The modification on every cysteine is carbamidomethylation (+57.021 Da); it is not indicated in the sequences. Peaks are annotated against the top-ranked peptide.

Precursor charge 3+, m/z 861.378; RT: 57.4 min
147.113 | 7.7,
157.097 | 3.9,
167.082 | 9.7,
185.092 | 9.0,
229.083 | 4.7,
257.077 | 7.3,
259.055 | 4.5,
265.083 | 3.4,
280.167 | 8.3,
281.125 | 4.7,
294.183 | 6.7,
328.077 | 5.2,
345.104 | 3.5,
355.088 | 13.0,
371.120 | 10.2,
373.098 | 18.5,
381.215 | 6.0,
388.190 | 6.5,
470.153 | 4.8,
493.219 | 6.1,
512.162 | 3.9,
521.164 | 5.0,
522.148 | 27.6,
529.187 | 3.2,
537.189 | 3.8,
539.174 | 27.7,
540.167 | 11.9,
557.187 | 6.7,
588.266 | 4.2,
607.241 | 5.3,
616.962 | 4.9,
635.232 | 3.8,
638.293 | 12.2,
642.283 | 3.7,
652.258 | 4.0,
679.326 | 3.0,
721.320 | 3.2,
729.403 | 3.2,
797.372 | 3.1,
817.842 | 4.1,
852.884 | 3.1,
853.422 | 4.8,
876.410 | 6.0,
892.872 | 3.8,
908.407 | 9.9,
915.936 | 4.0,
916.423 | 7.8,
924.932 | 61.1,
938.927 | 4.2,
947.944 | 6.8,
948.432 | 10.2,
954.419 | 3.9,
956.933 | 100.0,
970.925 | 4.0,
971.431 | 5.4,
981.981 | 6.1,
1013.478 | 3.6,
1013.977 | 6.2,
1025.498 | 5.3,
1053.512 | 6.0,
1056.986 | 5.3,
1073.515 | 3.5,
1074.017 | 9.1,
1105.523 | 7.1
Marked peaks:
147.113 y1
157.097 int(PS-CO)
167.082 int(PS-H2O)
185.092 int(PS)
259.055 b2
294.183 y2
345.104 a3
355.088 b3-H2O
373.098 b3
381.215 y3
470.153 b4
529.187 a5
539.174 b5-H2O
540.167 b5-NH3
557.187 b5
642.283 y5
652.258 b6-H2O
797.372 b14++
852.884 b15-H2O++
876.410 y15-CH4SO++
908.407 y15++
924.932 y16-CH4SO++
947.944 y16-H2O++
948.432 y16-NH3++
956.933 y16++
970.925 b17++
971.431 b17++ isotope
1013.478 y17++
1013.977 y17++ isotope
1056.986 y18++
1073.515 y19-CH4SO++
1105.523 y19++
Interpretation: (fo)-DDNPSLPPFERPEAEAM(ox)CTSFK (80%)
Observed mass: 2581.112 Da

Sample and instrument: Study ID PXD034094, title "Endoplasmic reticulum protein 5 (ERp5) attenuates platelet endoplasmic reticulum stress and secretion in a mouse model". Species of origin: Mus musculus. Conditions of this sample: genotype: wild type; material: platelet releasate; treatment: thrombin 0.5 U/ml; time: 5 min; sex: male. The digest was prepared with trypsin. Acquisition: HCD on Q Exactive HF.